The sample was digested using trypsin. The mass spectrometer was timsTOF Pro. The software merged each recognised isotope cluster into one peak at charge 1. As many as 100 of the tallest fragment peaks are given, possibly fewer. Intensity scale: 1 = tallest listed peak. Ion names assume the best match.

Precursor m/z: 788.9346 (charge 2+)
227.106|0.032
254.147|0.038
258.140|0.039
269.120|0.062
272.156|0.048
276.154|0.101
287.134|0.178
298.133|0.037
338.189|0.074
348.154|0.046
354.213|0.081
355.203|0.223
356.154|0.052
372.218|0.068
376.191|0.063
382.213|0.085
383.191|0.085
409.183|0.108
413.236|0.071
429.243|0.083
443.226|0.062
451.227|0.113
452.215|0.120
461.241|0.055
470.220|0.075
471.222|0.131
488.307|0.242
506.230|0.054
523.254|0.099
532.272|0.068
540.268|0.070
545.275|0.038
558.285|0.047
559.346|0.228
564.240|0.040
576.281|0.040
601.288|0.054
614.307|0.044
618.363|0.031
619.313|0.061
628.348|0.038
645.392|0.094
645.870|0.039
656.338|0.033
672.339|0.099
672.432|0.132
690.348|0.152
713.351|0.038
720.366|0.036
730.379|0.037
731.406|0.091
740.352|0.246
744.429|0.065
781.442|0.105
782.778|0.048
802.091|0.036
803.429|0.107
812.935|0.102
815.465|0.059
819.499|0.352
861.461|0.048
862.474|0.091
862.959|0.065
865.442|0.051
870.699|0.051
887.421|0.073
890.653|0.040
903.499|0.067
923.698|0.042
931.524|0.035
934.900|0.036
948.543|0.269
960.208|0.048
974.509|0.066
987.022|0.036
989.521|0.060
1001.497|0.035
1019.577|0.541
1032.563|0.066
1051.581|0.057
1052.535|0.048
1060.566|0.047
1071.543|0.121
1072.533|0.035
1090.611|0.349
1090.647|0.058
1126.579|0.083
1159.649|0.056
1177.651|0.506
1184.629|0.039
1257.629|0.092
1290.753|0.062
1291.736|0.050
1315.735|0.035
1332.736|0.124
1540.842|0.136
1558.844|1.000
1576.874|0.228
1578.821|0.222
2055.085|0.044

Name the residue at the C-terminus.
That is lysine (K).

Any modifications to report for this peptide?
No, none to report.

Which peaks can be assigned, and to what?
y2-H2O	258.140
b3-H2O	269.120
y2	276.154
b3	287.134
AEF internal	348.154
b4-H2O	382.213
b4-NH3	383.191
AEFL internal	461.241
b5-NH3	470.220
y4	488.307
b6-H2O	540.268
b6	558.285
y5	559.346
y12++	645.870
y6	672.432
b8-H2O	740.352
y7	819.499
b9-H2O	887.421
y8-NH3	931.524
y8	948.543
b10-NH3	1001.497
y9	1019.577
b11-H2O	1071.543
b11-NH3	1072.533
y10	1090.611
y11-H2O	1159.649
y11	1177.651
b12-H2O	1184.629
y12	1290.753

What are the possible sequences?
QGTISAAEFLALVEK - very strong

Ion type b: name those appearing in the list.
b3 and b6.

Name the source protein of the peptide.
EF-hand calcium-binding domain-containing protein 6 (Efcab6, Q6P1E8), residues 1355 to 1369.

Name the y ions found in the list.
y2, y4, y5, y6, y7, y8, y9, y10, y11 and y12.

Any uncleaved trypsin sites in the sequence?
No missed cleavages.